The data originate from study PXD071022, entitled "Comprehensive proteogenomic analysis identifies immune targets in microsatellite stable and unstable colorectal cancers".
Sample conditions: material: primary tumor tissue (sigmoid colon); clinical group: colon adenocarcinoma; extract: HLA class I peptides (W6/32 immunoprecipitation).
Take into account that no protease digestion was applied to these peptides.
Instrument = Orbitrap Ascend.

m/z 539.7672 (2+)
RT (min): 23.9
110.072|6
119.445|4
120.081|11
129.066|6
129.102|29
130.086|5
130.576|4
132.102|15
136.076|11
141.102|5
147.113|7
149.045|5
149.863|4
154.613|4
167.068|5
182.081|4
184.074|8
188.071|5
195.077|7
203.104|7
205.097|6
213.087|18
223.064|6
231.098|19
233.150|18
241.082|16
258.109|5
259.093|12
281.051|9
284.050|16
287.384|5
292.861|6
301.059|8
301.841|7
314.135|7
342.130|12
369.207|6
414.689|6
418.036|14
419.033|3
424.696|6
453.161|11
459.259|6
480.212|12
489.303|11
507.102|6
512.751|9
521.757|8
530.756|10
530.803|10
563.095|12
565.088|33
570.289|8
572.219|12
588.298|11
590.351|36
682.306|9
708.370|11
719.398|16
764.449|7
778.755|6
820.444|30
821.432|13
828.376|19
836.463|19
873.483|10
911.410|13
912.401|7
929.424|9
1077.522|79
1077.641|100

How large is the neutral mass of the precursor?
In daltons, 1077.520, from (m/z − 1.00728) × 2.

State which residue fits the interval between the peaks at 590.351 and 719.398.
It works out to 129.047, which fits glutamate (E) (residue mass 129.043).

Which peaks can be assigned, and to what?
y5 = 590.351 | y7 = 820.444 | b7-18 = 828.376 | a2 = 231.098 | y2 = 233.150 | b2-18 = 241.082 | y6 = 719.398 | y1 = 132.102 | b2 = 259.093 | b3-18 = 342.130 | b5-18 = 572.219 | y4 = 489.303 | b8-18 = 929.424 | b7-18^2+ = 414.689 | int TKQT = 459.259

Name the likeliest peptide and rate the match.
EETETKQTL - 0.99

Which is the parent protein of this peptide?
Zinc finger protein 292 (ZNF292, O60281), residues 2161 to 2169.

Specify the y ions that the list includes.
y1, y2, y4, y5, y6 and y7.

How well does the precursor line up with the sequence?
That is an error of +0.8 ppm, since the calculated m/z is 539.7668.

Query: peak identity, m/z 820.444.
Identity of m/z 820.444: y7 - the last 7 residues (TETKQTL), charge 1+.